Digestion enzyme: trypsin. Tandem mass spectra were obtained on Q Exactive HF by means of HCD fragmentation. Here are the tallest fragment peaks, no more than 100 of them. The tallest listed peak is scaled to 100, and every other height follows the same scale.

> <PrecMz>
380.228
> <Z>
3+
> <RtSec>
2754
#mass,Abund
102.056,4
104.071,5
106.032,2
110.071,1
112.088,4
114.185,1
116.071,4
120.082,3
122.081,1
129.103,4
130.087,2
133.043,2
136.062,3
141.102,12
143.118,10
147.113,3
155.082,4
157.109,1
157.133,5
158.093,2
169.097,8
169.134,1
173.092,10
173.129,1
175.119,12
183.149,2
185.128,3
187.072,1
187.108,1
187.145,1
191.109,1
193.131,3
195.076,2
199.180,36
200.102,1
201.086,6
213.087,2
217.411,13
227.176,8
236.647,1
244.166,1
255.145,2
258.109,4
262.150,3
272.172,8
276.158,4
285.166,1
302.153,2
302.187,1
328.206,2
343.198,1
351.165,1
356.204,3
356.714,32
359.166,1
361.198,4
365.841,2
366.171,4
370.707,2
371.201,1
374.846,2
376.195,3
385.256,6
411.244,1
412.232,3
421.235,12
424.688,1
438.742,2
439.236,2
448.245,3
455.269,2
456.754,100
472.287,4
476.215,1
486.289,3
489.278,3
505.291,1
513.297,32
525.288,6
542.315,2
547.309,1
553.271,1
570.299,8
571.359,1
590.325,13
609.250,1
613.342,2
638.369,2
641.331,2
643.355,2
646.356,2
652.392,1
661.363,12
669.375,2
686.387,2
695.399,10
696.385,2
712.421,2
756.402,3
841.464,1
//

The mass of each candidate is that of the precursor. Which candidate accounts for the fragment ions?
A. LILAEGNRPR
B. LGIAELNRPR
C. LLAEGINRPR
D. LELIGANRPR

The peptide is LLAEGINRPR (C). Compare the matched b and y ions: 6 for A, 5 for B, 11 for C and 5 for D.

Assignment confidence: 0.99
What each peak is:
y8++: 456.754
a2: 199.180
y9++: 513.297
y6++: 356.714
y1: 175.119
y7++: 421.235
y6-NH3: 695.399
internal AE-CO: 173.092
y2: 272.172
b2: 227.176
y4-NH3: 525.288
internal AE: 201.086
internal LA-CO: 157.133
imm R-NH3: 112.088
internal AEG: 258.109
imm E: 102.056
y7-H2O++: 412.232
internal LA: 185.128
y8-NH3++: 448.245
y4: 542.315
y6: 712.421
y5++: 328.206
y1-NH3: 158.093
y5-NH3: 638.369
y2-NH3: 255.145
y1-H2O: 157.109
y7: 841.464
internal EG: 187.072
y3-NH3: 411.244